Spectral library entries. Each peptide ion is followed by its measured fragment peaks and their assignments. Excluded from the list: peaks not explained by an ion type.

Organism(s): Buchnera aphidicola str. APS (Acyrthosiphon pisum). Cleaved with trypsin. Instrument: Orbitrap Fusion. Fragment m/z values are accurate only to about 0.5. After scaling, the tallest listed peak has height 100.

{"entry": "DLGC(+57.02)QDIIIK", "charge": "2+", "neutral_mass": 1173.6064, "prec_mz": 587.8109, "productMz": [129.1, 147.1, 201.2, 229.1, 242.2, 243.1, 260.2, 286.2, 355.2, 373.2, 474.0, 486.4, 574.2, 601.4, 729.6, 889.5, 946.6, 947.5], "height": [22, 19, 100, 16, 6, 9, 13, 6, 5, 14, 10, 16, 9, 7, 13, 5, 40, 12], "ion": ["y1-H2O", "y1", "a2", "b2", "y2-H2O", "y2-NH3", "y2", "b3", "y3-H2O", "y3", "y8 2+", "y4", "b5", "y5", "y6", "y7", "y8", "y8 isotope"]}
Match probability: 0.99

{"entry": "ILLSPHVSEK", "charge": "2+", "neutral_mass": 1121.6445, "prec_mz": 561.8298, "productMz": [110.2, 129.2, 147.2, 199.1, 209.1, 227.2, 258.2, 276.2, 312.2, 363.2, 462.3, 599.4, 696.4, 697.5, 783.5, 784.4, 896.5, 897.5, 1009.7], "height": [14, 43, 45, 92, 8, 68, 8, 12, 11, 8, 13, 25, 57, 15, 51, 13, 100, 22, 23], "ion": ["H immonium", "y1-H2O", "y1", "a2", "b2-H2O", "b2", "y2-H2O", "y2", "a3", "y3", "y4", "y5", "y6", "y6 isotope", "y7", "y7 isotope", "y8", "y8 isotope", "y9"]}
Match probability: 0.99

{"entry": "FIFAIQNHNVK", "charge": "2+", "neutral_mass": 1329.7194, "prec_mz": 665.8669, "productMz": [233.2, 261.3, 360.2, 574.4, 739.3, 852.6, 923.5, 1070.6], "height": [100, 65, 22, 21, 31, 35, 64, 66], "ion": ["a2", "b2", "y3", "b5-H2O", "y6", "y7", "y8", "y9"]}
Match probability: 0.99

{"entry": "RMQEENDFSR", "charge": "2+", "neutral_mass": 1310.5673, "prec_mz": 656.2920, "productMz": [120.2, 129.0, 175.1, 409.3, 528.3, 638.5, 639.5, 674.3, 788.5, 885.5, 903.5, 904.5, 1024.5, 1050.6, 1155.6], "height": [31, 67, 60, 75, 16, 76, 17, 23, 17, 16, 100, 26, 16, 15, 16], "ion": ["F immonium", "a1", "y1", "y3", "b4-NH3", "y5", "y5 isotope", "b5", "b6", "b7-H2O", "b7", "b7 isotope", "y8", "b8", "y9"]}
Match probability: 0.99